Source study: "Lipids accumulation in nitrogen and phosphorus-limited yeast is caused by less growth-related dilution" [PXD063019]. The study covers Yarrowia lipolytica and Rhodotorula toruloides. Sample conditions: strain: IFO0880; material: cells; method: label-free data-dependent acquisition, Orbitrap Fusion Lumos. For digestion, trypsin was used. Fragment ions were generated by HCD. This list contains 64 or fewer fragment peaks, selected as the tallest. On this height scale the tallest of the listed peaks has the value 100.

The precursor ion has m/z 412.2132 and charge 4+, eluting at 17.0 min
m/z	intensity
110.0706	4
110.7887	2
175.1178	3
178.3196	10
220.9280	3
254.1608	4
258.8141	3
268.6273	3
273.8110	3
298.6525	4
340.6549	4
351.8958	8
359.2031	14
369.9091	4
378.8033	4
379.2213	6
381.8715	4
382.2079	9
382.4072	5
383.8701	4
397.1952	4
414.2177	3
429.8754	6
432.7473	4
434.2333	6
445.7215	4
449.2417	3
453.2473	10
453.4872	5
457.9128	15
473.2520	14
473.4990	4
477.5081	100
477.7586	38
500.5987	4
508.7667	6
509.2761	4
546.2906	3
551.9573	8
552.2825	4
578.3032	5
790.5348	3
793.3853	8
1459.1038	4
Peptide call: HGPHHNIPPSNVPSR (prob. 90%)
Formula: C71H108N26O20; Monoisotopic mass: 1644.8233 Da; Intensity explained: 13%; Bonds covered: 5 of 14; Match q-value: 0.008; Measured neutral mass: 1644.824 Da
Fragment ions:
110.0706	4	immonium H
110.7887	2	n/a
175.1178	3	y1
178.3196	10	n/a
220.9280	3	n/a
254.1608	4	n/a
258.8141	3	n/a
268.6273	3	n/a
273.8110	3	n/a
298.6525	4	n/a
340.6549	4	b6²⁺
351.8958	8	n/a
359.2031	14	y3
369.9091	4	n/a
378.8033	4	n/a
379.2213	6	n/a
381.8715	4	n/a
382.2079	9	n/a
382.4072	5	n/a
383.8701	4	n/a
397.1952	4	b7²⁺
414.2177	3	n/a
429.8754	6	b12³⁺
432.7473	4	n/a
434.2333	6	n/a
445.7215	4	b8²⁺
449.2417	3	n/a
453.2473	10	n/a
453.4872	5	n/a
457.9128	15	n/a
473.2520	14	n/a
473.4990	4	n/a
477.5081	100	n/a
477.7586	38	n/a
500.5987	4	n/a
508.7667	6	n/a
509.2761	4	n/a
546.2906	3	n/a
551.9573	8	n/a
552.2825	4	n/a
578.3032	5	n/a
790.5348	3	n/a
793.3853	8	b7
1459.1038	4	n/a